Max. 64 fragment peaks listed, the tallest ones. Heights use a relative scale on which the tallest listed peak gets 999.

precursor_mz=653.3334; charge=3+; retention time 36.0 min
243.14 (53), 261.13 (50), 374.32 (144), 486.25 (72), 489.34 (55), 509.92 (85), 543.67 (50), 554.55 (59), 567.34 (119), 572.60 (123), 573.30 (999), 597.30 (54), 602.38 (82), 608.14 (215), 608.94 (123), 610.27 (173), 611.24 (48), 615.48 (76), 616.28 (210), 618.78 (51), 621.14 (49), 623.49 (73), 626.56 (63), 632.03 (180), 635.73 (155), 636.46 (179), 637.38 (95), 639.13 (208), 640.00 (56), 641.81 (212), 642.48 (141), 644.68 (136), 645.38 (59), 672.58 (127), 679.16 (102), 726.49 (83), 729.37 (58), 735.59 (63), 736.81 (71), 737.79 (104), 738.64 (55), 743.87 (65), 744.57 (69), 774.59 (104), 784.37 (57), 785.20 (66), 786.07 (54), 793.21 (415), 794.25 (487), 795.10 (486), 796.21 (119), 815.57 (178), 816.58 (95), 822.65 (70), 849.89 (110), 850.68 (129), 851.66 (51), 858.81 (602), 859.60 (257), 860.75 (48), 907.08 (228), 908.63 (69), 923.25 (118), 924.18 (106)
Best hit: LEKDEEERNNVIDINK
Confidence: 99%
Formula: C81H136N24O32
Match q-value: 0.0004
Peak labels:
y14 2+: 858.81
y13 2+: 794.25
b13 2+: 793.21
y10 2+: 608.14
y7: 815.57
y3: 374.32
y11 2+: 672.58
b9 2+ or y14 3+: 572.60
y15 2+: 923.25
b11 2+: 679.16
y7 iso1: 816.58
b12-H2O 2+ or b6-H2O: 726.49
y5: 602.38
b5: 615.48
b4: 486.25
y12 2+: 736.81
b12 2+: 735.59
y4: 489.34
b5-H2O: 597.30
y2: 261.13

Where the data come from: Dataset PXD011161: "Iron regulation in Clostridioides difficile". The sample was sourced from Clostridioides difficile 050-P50-2011. Conditions of this sample: material: cells (cytoplasmic proteome); genotype: wild type; treatment: high iron; dose: 15 µM iron; time: exponential growth phase; medium: Clostridium difficile minimal medium (CDMM). Proteolysis was carried out with trypsin. Instrument: LTQ Orbitrap Elite; fragmentation: CID. Expect fragment mass errors of up to 0.5 m/z.